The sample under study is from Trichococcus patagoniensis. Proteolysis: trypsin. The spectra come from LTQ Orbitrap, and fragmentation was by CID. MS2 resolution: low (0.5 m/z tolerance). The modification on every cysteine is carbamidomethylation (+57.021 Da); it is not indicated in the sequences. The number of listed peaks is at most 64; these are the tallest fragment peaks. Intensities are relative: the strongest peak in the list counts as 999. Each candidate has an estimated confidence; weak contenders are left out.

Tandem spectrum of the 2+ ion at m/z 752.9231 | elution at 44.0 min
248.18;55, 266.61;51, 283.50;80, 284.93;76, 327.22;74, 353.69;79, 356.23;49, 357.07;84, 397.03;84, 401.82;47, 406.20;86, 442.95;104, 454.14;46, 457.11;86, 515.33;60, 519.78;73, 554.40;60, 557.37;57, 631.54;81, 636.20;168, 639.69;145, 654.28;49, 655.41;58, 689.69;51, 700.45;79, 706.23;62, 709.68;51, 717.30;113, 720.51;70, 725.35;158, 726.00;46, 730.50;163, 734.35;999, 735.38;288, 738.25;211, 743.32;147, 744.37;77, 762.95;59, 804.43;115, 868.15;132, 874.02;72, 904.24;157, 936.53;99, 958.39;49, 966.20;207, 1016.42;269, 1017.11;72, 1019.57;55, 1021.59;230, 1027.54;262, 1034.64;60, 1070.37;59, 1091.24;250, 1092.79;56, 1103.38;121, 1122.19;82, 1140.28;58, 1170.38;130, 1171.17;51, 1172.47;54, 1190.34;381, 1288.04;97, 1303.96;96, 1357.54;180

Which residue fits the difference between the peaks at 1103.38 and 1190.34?
Subtraction gives 86.96, which matches the residue mass of serine (S) (87.03).

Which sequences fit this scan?
SNISSPLVQTLFAK
Est. probability: 0.99
Close rivals: n/a

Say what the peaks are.
1016.42 = y9, 1027.54 = b10, 1103.38 = y10, 1172.47 = y11-H2O, 1190.34 = y11

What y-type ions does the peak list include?
y9, y10 and y11.

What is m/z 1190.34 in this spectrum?
That's y11 at m/z 1190.34, in other words the last 11 residues (SSPLVQTLFAK), charge 1+.

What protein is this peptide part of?
DNA polymerase III PolC-type (polC, A0A2T5IK89), residues 104 to 117.

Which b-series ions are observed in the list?
b10.